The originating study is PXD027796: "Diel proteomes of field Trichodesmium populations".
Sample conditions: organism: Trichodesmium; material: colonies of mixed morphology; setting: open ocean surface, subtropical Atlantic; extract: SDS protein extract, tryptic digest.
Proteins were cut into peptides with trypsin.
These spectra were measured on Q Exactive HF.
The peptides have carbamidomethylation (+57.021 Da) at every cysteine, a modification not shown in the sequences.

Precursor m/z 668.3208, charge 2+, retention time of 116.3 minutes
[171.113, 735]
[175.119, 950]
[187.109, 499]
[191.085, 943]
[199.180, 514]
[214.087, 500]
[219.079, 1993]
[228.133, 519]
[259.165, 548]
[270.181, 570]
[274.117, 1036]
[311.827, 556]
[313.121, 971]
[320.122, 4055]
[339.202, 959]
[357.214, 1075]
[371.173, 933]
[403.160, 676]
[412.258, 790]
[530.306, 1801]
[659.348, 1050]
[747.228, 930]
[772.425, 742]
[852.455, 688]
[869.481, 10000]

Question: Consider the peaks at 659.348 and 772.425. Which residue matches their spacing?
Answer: The interval measures 113.077 and matches leucine or isoleucine (L/I), residue mass 113.084.

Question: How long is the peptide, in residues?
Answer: The peptide is 11 residues long.

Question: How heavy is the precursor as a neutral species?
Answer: The calculation (m/z − 1.00728) × 2 returns 1334.627 Da.

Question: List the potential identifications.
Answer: GDFM(ox)PLEIQNR
Reliability: 99%

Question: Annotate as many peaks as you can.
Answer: {"y1": 175.12, "b3": 320.12, "b4-CH4SO": 403.16, "y4": 530.31, "y5": 659.35, "y6": 772.43, "y7-NH3": 852.46, "y7": 869.48}

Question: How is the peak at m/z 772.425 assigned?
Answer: The signal at m/z 772.425 is annotated y6: the last 6 residues (LEIQNR), charge 1+.

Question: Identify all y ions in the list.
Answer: y1, y4, y5, y6 and y7.

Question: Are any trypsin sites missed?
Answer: None.

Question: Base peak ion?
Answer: The ion observed at m/z 869.481 is y7. It represents the last 7 residues (PLEIQNR), charge 1+.